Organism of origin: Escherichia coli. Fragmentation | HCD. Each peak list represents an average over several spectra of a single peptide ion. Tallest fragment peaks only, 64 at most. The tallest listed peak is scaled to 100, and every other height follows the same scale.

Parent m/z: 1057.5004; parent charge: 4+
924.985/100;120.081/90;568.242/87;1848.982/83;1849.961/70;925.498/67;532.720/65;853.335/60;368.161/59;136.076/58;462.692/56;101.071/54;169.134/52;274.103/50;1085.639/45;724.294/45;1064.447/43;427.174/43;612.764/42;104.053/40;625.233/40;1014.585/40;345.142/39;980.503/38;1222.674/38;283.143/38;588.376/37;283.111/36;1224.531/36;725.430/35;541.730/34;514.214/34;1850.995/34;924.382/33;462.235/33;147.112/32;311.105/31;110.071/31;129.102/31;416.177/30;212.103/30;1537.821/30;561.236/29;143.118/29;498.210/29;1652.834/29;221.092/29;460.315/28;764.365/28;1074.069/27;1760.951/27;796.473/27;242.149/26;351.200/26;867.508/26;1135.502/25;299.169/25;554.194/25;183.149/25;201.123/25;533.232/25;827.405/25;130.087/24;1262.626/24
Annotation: [(101.07, "immonium Q"), (104.05, "immonium M"), (110.07, "immonium H"), (120.08, "immonium F"), (129.10, "y1-H2O"), (130.09, "y1-NH3"), (136.08, "immonium Y"), (147.11, "y1"), (201.12, "internal SL"), (221.09, "internal YG"), (242.15, "internal LQ"), (274.10, "internal SGE"), (283.11, "a2"), (299.17, "internal GLQ"), (311.11, "b2"), (345.14, "internal SGEA"), (368.16, "internal FYG"), (460.32, "y4"), (462.24, "internal YGLQ"), (514.21, "internal PVDSD"), (554.19, "b5"), (561.24, "b6-CH4SO"), (588.38, "y5"), (625.23, "b6"), (724.29, "b7"), (725.43, "y6"), (796.47, "y7"), (853.34, "b8"), (867.51, "y8"), (924.38, "b9"), (924.99, "y17(2+)"), (925.50, "y17(2+) isotope"), (980.50, "y18-NH3(2+)"), (1014.59, "y9"), (1064.45, "b11-H2O"), (1074.07, "y20(2+)"), (1085.64, "y10"), (1135.50, "b12-H2O"), (1222.67, "y11"), (1224.53, "b13"), (1537.82, "y14"), (1652.83, "y15"), (1848.98, "y17"), (1849.96, "y17 isotope")]
Candidates:
1) M(ox)YGADAVEAASAAMSGEAAFYGLQPVDSDLHAFAAHQSLLK	99%
Modified residues: oxidation on M1
Theoretical neutral mass: 4225.9725 Da
Source protein: Ribosomal protein S12 methylthiotransferase accessory factor YcaO (ycaO, P75838)